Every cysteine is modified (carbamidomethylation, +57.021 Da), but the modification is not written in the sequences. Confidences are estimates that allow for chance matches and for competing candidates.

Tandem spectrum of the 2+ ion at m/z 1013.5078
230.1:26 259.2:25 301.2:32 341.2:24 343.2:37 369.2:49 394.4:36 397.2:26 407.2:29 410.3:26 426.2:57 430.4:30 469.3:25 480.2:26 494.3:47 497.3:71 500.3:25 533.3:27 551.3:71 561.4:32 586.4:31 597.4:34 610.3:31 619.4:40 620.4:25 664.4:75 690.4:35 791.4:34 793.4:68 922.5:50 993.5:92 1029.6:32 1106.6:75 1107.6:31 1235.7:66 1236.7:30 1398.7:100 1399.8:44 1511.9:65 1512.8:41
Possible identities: {"DVQTALYEIAEELGSMTR": 0.99}
Mods: none
Formula: C86H140N22O32S
Share of listed intensity explained: 68%
Backbone bonds with an ion: 12 of 17
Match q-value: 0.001
Source protein: NADPH--cytochrome P450 reductase (POR, A0A671WTI9)
Residues: 683-700
Protein's organism: Sparus aurata
Neutral mass: 2025.001 Da
Stretches of unproven order: D1-Q3, T4-A5, M16-R18
Fragment annotation: 1398.7 y12 | 993.5 y9 | 664.4 y6 | 1106.6 y10 | 497.3 b5-H2O or y9++ | 551.3 y5 | 793.4 y7 | 1235.7 y11 | 1511.9 y13 | 426.2 b4-H2O | 922.5 y8 | 494.3 y4 | 1399.8 y12 iso1 | 1512.8 y13 iso1 | 343.2 b3 | 791.4 b7 | 610.3 b6-H2O | 1107.6 y10 iso1 | 1236.7 y11 iso1 | 407.2 y3 | 533.3 y5-H2O | 259.2 y2-NH3

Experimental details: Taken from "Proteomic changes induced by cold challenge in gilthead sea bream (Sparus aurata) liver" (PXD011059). Sample: Sparus aurata. Conditions of this sample: material: liver (pool of three fish); time: t0 (start, 18 °C); medium: experimental feed formulation; setting: recirculating aquaculture system tanks; extract: urea/thiourea/CHAPS protein extract, filter-aided tryptic digest. Protease for the digest: trypsin. Spectra from Q-Tof Ultima. Expect fragment mass errors of up to 0.5 m/z.